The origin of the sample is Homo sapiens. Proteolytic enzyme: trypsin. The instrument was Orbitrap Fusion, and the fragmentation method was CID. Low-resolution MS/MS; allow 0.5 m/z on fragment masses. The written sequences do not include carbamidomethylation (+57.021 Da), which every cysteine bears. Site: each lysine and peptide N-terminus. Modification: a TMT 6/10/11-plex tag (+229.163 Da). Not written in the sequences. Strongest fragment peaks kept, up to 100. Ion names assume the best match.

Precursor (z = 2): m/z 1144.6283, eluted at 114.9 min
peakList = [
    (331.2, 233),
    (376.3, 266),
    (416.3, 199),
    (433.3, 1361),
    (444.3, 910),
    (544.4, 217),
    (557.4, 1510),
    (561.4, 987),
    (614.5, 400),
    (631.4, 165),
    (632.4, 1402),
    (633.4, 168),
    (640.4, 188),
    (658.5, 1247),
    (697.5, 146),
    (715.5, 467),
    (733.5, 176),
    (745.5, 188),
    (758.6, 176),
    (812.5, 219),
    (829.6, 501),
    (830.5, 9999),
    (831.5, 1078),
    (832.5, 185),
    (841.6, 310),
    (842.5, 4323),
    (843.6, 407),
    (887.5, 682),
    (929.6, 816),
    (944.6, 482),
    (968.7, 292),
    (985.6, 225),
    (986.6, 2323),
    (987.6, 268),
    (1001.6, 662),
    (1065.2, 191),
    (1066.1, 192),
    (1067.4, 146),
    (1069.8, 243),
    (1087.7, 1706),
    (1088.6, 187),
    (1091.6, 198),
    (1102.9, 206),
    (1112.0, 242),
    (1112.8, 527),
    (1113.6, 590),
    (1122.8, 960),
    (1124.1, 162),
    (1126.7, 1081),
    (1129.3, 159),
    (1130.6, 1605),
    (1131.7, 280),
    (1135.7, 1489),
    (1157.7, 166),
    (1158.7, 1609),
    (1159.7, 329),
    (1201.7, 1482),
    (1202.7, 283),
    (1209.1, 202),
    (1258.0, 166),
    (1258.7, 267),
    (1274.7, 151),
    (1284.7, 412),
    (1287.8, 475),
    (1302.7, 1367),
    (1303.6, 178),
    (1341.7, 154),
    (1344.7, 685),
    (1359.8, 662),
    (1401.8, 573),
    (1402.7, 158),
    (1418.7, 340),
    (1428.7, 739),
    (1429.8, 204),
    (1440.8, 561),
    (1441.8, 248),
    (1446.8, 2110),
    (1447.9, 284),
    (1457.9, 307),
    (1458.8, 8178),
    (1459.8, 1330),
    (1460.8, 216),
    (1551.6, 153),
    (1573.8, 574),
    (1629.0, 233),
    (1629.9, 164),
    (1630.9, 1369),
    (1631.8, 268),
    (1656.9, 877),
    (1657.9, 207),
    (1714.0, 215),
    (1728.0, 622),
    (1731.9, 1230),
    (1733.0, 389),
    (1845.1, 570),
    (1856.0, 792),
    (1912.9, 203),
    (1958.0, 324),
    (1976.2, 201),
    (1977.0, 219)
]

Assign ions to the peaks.
376.3,y1 +K
433.3,y2 +G
561.4,y3 +Q
632.4,y4 +A
745.5,y5 +L
842.5,y6 +P
929.6,y7 +S
986.6,y8 +G
1087.7,y9 +T
1158.7,y10 +A
1287.8,y11 +E
1344.7,y12 +G
1401.8,y13 +G
1458.8,y14 +G
1573.8,y15 +D
1630.9,y16 +G
1731.9,y17 +T
1845.1,y18 +L
1958.0,y19 +L
331.2,b1 +T
444.3,b2 +L
557.4,b3 +L
658.5,b4 +T
715.5,b5 +G
830.5,b6 +D
887.5,b7 +G
944.6,b8 +G
1001.6,b9 +G
1130.6,b10 +E
1201.7,b11 +A
1302.7,b12 +T
1359.8,b13 +G
1446.8,b14 +S
1656.9,b16 +PL
1728.0,b17 +A
1856.0,b18 +Q
1912.9,b19 +G
544.4,y3-NH3
614.5,y4-H2O
968.7,y8-H2O
1440.8,y14-H2O
1714.0,y17-H2O
640.4,b4-H2O
697.5,b5-H2O
812.5,b6-H2O
1113.6,b10-NH3
1284.7,b12-H2O
1341.7,b13-H2O
1428.7,b14-H2O
1418.7,a14
1629.0,a16
1135.7,p-H2O^2
633.4,y4+i
831.5,b6+i
843.6,y6+i
987.6,y8+i
1088.6,y9+i
1131.7,b10+i
1159.7,y10+i
1202.7,b11+i
1303.6,b12+i
1402.7,y13+i
1447.9,b14+i
1459.8,y14+i
1631.8,y16+i
1657.9,b16+i
1733.0,y17+i

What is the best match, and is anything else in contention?
TLLTGDGGGEATGSPLAQGK
Probability correct: 99%

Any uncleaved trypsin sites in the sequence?
Missed sites: 0.